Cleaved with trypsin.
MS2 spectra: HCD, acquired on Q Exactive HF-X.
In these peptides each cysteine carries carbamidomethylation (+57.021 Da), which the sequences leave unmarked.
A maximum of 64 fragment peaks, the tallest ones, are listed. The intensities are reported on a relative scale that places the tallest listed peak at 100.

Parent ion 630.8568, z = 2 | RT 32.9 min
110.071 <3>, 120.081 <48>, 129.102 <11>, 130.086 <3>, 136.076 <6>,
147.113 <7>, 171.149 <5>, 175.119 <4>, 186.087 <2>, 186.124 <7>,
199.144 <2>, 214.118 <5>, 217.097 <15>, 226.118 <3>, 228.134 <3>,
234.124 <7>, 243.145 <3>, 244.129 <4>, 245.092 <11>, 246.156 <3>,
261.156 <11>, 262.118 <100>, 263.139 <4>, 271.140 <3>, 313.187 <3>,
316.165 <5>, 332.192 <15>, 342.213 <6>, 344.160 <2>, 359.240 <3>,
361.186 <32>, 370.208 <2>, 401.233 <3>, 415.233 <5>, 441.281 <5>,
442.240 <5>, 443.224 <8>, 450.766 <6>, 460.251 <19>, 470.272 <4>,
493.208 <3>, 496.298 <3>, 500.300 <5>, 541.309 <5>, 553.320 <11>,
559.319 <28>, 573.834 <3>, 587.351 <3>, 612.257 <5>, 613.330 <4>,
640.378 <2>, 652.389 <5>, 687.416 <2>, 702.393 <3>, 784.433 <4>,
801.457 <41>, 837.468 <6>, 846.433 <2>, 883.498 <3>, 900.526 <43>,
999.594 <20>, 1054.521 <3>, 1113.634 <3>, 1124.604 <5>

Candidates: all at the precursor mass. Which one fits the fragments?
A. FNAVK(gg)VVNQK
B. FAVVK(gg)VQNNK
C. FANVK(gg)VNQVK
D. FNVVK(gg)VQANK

FNVVK(gg)VQANK (D).

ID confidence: 99%
Identified fragments: 120.08 (immonium F) | 129.10 (y1-H2O) | 130.09 (y1-NH3) | 147.11 (y1) | 171.15 (internal VV-CO) | 186.09 (internal AN) | 186.12 (internal NV-CO) | 199.14 (internal VV) | 214.12 (internal NV) | 228.13 (internal VQ) | 234.12 (a2) | 243.15 (y2-H2O) | 244.13 (y2-NH3) | 245.09 (b2-NH3) | 261.16 (y2) | 262.12 (b2) | 313.19 (internal NVV) | 332.19 (y3) | 342.21 (internal VK(gg)) | 344.16 (b3-NH3) | 361.19 (b3) | 401.23 (b6²⁺) | 441.28 (internal VVK(gg)) | 442.24 (b4-H2O) | 443.22 (b4-NH3) | 450.77 (y7²⁺) | 460.25 (b4) | 470.27 (internal K(gg)VQ) | 500.30 (y8²⁺) | 541.31 (internal K(gg)VQA) | 559.32 (y5) | 702.39 (b5) | 784.43 (b6-NH3) | 801.46 (b6) | 883.50 (y7-NH3) | 900.53 (y7) | 999.59 (y8) | 1113.63 (y9)